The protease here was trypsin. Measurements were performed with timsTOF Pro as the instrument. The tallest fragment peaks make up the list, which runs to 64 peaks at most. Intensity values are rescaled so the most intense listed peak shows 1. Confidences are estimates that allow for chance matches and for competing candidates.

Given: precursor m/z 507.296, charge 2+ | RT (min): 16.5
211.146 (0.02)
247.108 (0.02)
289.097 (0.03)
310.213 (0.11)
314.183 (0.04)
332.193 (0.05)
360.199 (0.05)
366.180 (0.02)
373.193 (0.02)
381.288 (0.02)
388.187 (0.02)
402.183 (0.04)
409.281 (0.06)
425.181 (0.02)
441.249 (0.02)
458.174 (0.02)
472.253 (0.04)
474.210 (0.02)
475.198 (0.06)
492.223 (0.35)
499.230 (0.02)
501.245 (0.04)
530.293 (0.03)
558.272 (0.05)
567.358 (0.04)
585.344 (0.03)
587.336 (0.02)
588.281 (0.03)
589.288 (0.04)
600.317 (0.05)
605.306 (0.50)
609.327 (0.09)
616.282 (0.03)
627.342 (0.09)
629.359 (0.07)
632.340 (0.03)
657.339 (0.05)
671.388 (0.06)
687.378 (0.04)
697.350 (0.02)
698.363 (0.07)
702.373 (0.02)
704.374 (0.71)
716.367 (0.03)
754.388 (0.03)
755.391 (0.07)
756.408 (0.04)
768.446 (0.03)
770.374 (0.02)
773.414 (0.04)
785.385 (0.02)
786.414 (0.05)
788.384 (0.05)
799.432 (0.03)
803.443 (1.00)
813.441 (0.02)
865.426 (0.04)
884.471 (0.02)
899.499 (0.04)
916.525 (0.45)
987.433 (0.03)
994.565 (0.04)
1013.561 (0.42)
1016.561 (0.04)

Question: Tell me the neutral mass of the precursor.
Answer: 1012.577 Da, obtained as 2 × (m/z − 1.00728).

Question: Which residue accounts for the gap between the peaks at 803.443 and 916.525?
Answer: Difference 113.082, in line with leucine or isoleucine (L/I) (residue mass 113.084).

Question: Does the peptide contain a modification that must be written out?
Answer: Yes, this peptide has carbamidomethylation on C6.

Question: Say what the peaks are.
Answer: 211.146 -> b(2), 289.097 -> internal-C[+57.0215]Q, 310.213 -> b(3), 314.183 -> y(3)-H2O, 332.193 -> y(3), 373.193 -> internal-VIC[+57.0215], 381.288 -> a(4), 402.183 -> internal-IC[+57.0215]Q, 409.281 -> b(4), 474.210 -> y(4)-H2O, 475.198 -> y(4)-NH3, 492.223 -> y(4), 501.245 -> internal-VIC[+57.0215]Q, 588.281 -> y(5)-NH3, 605.306 -> y(5), 704.374 -> y(6), 786.414 -> y(7)-NH3, 803.443 -> y(7), 899.499 -> y(8)-NH3, 916.525 -> y(8)

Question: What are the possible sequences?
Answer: PLVVIC[+57.0215]QGK (confidence 99%)

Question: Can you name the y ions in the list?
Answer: y3, y4, y5, y6, y7 and y8.

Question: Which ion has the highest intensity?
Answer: m/z 803.443 is due to y(7), that is, the last 7 residues (VVICQGK), charge 1+.

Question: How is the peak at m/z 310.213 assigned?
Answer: The peak at m/z 310.213 comes from b(3), that is, the first 3 residues (PLV), charge 1+.

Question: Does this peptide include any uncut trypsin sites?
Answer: Missed cleavages: none.